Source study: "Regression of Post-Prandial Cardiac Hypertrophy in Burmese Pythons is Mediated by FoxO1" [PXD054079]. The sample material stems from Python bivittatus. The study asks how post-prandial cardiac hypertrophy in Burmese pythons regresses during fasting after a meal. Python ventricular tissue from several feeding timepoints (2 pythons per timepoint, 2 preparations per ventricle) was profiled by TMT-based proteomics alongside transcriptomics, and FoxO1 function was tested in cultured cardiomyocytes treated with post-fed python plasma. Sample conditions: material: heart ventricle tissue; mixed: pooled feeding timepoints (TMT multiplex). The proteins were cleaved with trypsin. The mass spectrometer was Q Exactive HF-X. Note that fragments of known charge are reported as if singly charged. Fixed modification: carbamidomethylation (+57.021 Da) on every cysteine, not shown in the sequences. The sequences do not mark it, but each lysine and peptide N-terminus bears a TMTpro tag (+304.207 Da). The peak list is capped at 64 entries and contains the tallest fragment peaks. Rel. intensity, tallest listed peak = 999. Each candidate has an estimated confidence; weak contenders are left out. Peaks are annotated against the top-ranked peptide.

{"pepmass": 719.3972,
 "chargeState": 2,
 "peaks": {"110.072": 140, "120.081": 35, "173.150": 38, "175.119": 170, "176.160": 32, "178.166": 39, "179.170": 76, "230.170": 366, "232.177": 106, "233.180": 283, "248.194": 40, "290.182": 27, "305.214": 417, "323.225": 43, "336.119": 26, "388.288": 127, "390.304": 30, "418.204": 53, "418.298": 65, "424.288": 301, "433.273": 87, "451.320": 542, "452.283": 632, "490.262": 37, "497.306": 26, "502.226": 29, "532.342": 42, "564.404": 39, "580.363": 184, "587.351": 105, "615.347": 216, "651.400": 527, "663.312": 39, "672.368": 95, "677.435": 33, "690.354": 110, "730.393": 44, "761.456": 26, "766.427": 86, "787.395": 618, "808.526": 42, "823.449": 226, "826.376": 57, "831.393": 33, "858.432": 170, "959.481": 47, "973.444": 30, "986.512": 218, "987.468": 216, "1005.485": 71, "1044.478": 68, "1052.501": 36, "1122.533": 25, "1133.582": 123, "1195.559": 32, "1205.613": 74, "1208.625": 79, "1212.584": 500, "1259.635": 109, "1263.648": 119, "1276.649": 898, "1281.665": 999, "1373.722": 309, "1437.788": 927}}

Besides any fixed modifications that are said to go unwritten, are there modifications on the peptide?
Modifications to report: none.

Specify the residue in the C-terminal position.
Lysine, K.

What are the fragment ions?
451.320 [y1], 580.363 [y2], 651.400 [y3], 766.427 [y4], 823.449 [y5], 986.512 [y6], 452.283 [b1], 615.347 [b2], 672.368 [b3], 787.395 [b4], 858.432 [b5], 987.468 [b6], 424.288 [a1], 587.351 [a2], 959.481 [a6], 1437.788 [parent], 336.119 [internal YGD], 120.081 [immonium F], 305.214 [cleaved tag]

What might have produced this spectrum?
FYGDAEK (prob. 0.99)

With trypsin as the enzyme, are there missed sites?
Missed sites: 0.

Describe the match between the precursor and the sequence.
theoretical_mz=719.3971; error=+0.1 ppm.

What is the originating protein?
Calreticulin (CALR, A0A9F2WBT7), residues 55 to 61.

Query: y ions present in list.
y1, y2, y3, y4, y5 and y6.